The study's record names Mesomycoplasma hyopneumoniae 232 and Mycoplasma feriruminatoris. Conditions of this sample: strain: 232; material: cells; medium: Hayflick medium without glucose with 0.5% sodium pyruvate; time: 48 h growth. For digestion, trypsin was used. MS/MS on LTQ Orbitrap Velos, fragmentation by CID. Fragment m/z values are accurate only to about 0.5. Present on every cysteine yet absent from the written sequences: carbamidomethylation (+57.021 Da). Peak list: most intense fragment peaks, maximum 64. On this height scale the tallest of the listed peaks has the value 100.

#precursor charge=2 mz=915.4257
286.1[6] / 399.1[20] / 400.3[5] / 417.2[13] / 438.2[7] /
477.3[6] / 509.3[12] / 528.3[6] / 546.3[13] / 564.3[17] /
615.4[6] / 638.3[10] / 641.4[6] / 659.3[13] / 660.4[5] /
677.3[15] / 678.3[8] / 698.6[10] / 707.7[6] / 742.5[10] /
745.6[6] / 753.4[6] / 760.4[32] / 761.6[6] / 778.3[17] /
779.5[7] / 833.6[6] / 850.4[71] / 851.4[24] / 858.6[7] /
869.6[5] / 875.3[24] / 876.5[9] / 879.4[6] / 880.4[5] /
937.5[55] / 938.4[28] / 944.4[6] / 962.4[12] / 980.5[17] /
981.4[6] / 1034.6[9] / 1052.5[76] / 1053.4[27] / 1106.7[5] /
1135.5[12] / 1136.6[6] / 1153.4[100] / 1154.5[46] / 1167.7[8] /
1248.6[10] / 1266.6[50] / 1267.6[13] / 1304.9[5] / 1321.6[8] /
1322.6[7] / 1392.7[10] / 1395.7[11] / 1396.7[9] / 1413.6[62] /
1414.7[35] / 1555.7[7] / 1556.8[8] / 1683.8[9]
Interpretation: N[Deamidated]STIFLTDSPDEAYQK (probable)
Elemental formula: C80H120N18O31
Theoretical neutral mass: 1828.8367 Da
Mass error: +0.1 ppm
Protein match: Tryptophan--tRNA ligase (trpS, Q5ZZU8)
Neutral mass: 1828.837 Da
Order not shown by the fragments: N1-I4
Explained peaks:
286.1	b3-H2O
399.1	b4-H2O
417.2	b4
438.2	y3
509.3	y4
546.3	b5-H2O
564.3	b5
638.3	y5
659.3	b6-H2O
677.3	b6
678.3	b6 iso1
753.4	y6
760.4	b7-H2O
778.3	b7
779.5	b7 iso1
850.4	y7
851.4	y7 iso1
875.3	b8-H2O
937.5	y8
938.4	y8 iso1
962.4	b9-H2O
980.5	b9
981.4	b9 iso1
1052.5	y9
1053.4	y9 iso1
1135.5	y10-H2O
1136.6	y10-H2O iso1
1153.4	y10
1154.5	y10 iso1
1248.6	y11-H2O
1266.6	y11
1267.6	y11 iso1
1321.6	b12
1322.6	b12 iso1
1392.7	b13
1395.7	y12-H2O
1413.6	y12
1414.7	y12 iso1
1555.7	b14
1556.8	b14 iso1
1683.8	b15